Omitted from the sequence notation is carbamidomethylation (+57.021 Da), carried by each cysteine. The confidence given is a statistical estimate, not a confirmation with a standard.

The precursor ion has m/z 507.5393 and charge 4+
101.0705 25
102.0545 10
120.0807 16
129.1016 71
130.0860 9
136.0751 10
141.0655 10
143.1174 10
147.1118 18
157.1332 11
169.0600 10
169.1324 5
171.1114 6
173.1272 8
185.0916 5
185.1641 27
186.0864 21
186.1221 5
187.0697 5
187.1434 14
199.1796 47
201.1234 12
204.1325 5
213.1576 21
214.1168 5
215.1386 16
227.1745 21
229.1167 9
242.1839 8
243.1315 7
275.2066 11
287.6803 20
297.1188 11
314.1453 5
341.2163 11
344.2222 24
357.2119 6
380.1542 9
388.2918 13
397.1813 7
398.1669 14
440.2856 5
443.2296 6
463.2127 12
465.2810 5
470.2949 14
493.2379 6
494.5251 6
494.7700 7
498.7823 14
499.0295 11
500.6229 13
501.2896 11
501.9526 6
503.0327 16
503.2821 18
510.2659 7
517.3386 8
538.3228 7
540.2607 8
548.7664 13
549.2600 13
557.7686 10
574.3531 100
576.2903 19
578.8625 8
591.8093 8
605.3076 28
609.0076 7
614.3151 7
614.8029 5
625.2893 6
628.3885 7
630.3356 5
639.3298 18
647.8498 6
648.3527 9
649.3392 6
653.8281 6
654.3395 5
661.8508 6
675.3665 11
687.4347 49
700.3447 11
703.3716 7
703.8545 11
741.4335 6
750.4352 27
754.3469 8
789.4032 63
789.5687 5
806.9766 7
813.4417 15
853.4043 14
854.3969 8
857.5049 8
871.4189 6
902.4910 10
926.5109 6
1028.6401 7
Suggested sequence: QGQTLDEVKDLLLGELKK (0.99)
PTMs: none | Explained intensity: 63% | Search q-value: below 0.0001 | Order taken from the database: Q1-G2, D6-V8
Assignments:
101.0705	a1
102.0545	imm E
129.1016	y1-H2O
130.0860	y1-NH3
143.1174	internal LG-CO
147.1118	y1
169.0600	b2-NH3
171.1114	internal LG
186.0864	b2
187.0697	internal GE
187.1434	internal TL-CO
199.1796	internal LL-CO
201.1234	internal LD-CO
215.1386	internal TL
227.1745	internal LL
229.1167	internal LD
242.1839	internal LK
243.1315	internal EL
275.2066	y2
287.6803	y5++
297.1188	b3-NH3
314.1453	b3
344.2222	y6++
357.2119	internal EVK
388.2918	y3
397.1813	b4-H2O
398.1669	b4-NH3
470.2949	internal KDLL
500.6229	y13+++
503.0327	parent-H2O++++
503.2821	parent-NH3++++
510.2659	b5-H2O
517.3386	y4
538.3228	y14+++
548.7664	b10-H2O++
549.2600	b10-NH3++
557.7686	b10++
574.3531	y5
578.8625	y10++
605.3076	b11-H2O++
614.3151	b11++
625.2893	b6-H2O
661.8508	b12-H2O++
687.4347	y6
741.4335	y13-H2O++
750.4352	y13++
754.3469	b7-H2O
806.9766	y14++
853.4043	b8-H2O
854.3969	b8-NH3
857.5049	y15++
871.4189	b8
1028.6401	y9

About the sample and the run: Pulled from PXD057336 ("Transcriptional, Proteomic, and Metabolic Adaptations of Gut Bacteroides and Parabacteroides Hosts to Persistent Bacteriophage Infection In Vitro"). The digesting enzyme was trypsin. Fragmentation by HCD; spectra measured on Orbitrap Exploris 480.